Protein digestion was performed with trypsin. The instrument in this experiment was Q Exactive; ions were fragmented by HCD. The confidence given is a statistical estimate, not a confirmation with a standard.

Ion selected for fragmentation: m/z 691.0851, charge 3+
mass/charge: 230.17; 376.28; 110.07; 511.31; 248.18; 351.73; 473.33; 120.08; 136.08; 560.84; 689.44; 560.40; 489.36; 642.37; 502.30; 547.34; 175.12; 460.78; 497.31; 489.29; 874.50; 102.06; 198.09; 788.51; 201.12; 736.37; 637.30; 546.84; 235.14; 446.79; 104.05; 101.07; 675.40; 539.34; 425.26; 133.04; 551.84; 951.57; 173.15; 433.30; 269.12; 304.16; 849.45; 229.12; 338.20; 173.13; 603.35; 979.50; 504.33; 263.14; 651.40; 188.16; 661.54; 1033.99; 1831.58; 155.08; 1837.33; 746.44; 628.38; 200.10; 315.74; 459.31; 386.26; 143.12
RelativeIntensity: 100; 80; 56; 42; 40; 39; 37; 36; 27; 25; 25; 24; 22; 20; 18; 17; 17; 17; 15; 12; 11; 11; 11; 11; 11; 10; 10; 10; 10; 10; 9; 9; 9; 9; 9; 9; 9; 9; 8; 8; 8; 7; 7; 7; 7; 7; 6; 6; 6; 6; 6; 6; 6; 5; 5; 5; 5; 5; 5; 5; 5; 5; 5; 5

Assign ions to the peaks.
imm E 102.06, imm F 120.08, imm Y 136.08, internal TV-CO 173.13, internal TV 201.12, internal VE 229.12, intact tag 230.17, internal VY-CO 235.14, internal VY 263.14, b2^2 351.73, y1 376.28, b3^2 425.26, b4^2 460.78, y2 489.36, b5-H2O^2 502.30, b5^2 511.31, b6-H2O^2 551.84, y3 560.40, b6^2 560.84, y9-NH3^2 603.35, b7^2 642.37, y4 689.44, y5 788.51, y6 951.57

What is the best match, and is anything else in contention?
(tmt)-K(tmt)DFATVYVEAIK(tmt) (confidence 99%)

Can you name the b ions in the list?
b2, b3, b4, b5, b6 and b7.